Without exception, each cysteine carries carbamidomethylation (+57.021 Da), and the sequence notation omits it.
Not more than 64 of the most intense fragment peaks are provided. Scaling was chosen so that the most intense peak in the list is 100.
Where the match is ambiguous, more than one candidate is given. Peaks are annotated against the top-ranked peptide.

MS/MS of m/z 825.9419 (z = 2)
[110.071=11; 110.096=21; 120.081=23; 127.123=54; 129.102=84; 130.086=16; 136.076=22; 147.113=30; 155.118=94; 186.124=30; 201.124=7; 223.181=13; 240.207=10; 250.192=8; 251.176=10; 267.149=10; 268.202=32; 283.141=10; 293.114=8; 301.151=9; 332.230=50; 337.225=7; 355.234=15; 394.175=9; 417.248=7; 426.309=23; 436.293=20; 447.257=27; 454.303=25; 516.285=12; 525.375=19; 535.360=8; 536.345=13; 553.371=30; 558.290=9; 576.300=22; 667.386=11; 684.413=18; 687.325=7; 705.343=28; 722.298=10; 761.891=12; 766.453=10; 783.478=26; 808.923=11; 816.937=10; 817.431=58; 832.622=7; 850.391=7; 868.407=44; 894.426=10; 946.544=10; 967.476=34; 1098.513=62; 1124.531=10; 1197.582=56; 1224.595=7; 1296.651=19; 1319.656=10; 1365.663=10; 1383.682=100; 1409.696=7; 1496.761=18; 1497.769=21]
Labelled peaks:
* 1383.68 = y12
* 155.12 = b1
* 129.10 = y1-H2O
* 1098.51 = y9
* 817.43 = parent-NH3^2
* 1197.58 = y10
* 127.12 = a1
* 332.23 = y3
* 868.41 = y7
* 967.48 = y8
* 268.20 = b2
* 553.37 = b5
* 186.12 = int. GK
* 147.11 = y1
* 705.34 = y6
* 447.26 = y4
* 783.48 = b7
* 454.30 = b4
* 426.31 = a4
* 576.30 = y5
* 136.08 = Y immonium
* 1497.77 = y13 iso1
* 436.29 = b4-H2O
* 525.38 = a5
* 1296.65 = y11
* 684.41 = b6
* 1496.76 = y13
* 130.09 = y1-NH3
* 355.23 = b3
* 536.35 = b5-NH3
* 667.39 = b6-NH3
* 816.94 = parent-H2O^2
* 946.54 = b8
* 251.18 = b2-NH3
* 1319.66 = b11
* 766.45 = b7-NH3
* 240.21 = a2
* 1365.66 = y12-H2O
* 558.29 = y5-H2O
* 301.15 = int. DGK
* 293.11 = int. YE
* 250.19 = b2-H2O
* 535.36 = b5-H2O
* 850.39 = y7-H2O
* 337.23 = b3-H2O
* 687.33 = y6-H2O
* 201.12 = int. LS
Candidate: (+26.02)-KLSVVMVYEEDGKK
Reliability: strong
Monoisotopic mass: 1649.8698 Da
Share of listed intensity explained: 87%
Backbone bonds with an ion: 12 of 13
Measured neutral mass: 1649.869 Da
Order not fixed by the main ion series: G12-K13

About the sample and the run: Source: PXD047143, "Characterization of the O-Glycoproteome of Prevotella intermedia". Species of origin: Prevotella intermedia ATCC 25611 = DSM 20706. Experimental condition: strain: ATCC 25611. The protein sample was treated with trypsin for digestion. Instrument of acquisition: Orbitrap Fusion Lumos.